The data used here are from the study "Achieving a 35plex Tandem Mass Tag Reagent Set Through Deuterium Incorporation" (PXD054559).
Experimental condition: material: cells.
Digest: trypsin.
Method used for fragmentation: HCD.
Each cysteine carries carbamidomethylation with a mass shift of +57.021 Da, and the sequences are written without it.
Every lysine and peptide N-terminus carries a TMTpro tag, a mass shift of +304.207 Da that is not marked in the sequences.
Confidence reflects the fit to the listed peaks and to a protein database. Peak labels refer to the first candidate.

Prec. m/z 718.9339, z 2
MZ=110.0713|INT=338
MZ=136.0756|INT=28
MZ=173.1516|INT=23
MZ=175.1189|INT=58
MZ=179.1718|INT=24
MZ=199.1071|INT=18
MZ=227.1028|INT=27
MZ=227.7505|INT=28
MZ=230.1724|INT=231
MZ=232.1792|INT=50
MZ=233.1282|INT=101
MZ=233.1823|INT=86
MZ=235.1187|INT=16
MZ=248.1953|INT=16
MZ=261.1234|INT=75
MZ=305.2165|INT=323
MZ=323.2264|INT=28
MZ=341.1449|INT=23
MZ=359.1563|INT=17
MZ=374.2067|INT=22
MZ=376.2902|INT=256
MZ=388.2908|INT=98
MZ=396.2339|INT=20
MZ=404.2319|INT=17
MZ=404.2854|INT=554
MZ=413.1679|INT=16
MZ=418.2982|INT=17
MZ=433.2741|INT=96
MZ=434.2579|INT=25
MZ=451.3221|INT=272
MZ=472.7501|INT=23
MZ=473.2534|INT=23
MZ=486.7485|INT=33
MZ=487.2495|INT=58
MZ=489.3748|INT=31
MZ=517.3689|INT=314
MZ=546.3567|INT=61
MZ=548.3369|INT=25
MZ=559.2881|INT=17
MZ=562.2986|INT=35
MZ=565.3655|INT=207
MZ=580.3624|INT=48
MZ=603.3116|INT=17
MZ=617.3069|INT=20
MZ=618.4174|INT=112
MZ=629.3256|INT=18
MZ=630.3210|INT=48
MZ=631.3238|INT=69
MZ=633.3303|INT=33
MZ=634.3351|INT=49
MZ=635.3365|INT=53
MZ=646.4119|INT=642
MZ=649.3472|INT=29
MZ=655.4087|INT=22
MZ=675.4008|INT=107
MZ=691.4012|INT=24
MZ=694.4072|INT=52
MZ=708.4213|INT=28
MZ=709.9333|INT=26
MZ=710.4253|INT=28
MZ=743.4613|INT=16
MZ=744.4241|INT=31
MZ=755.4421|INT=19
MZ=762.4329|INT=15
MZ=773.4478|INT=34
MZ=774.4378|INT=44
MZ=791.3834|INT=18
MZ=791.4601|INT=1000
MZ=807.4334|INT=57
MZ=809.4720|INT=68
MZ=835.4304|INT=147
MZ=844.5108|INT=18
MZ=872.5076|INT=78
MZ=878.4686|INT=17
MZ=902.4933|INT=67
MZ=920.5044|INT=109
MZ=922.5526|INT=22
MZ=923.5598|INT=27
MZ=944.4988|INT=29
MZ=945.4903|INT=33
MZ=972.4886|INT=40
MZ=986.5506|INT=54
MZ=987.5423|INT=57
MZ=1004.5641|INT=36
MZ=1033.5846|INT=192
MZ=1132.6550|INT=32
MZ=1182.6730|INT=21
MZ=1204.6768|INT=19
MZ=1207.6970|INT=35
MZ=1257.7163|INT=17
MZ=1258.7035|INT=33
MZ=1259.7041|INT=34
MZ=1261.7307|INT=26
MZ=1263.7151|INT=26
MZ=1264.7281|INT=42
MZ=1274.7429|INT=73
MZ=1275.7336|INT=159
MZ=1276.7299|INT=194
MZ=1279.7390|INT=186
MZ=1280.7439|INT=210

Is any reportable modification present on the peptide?
No modifications to list.

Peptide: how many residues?
The peptide has 7 residues.

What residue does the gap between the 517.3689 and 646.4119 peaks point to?
The spacing comes out at 129.0430. That corresponds to glutamate (E), residue mass 129.0426.

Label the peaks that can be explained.
y(1) = 451.3221 | y(2) = 565.3655 | y(3) = 694.4072 | y(4) = 791.4601 | y(4)++ = 396.2339 | y(5) = 920.5044 | y(6) = 1033.5846 | b(1) = 404.2854 | b(2) = 517.3689 | b(3) = 646.4119 | b(4) = 743.4613 | b(5) = 872.5076 | b(6) = 986.5506 | y(2)-NH3 = 548.3369 | y(4)-H2O = 773.4478 | y(4)-NH3 = 774.4378 | y(5)-H2O = 902.4933 | a(1) = 376.2902 | a(2) = 489.3748 | a(3) = 618.4174 | a(5) = 844.5108 | precursor-H2O++ = 709.9333 | precursor-NH3++ = 710.4253 | internal EP-CO = 199.1071 | internal EP = 227.1028 | internal PEN = 341.1449 | cleaved tag = 305.2165

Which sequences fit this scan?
{"VLEPENK": 0.99}

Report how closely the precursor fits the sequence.
Using the theoretical m/z of 718.9339, one obtains an error of +0.1 ppm.

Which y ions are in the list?
y1, y2, y3, y4, y5 and y6.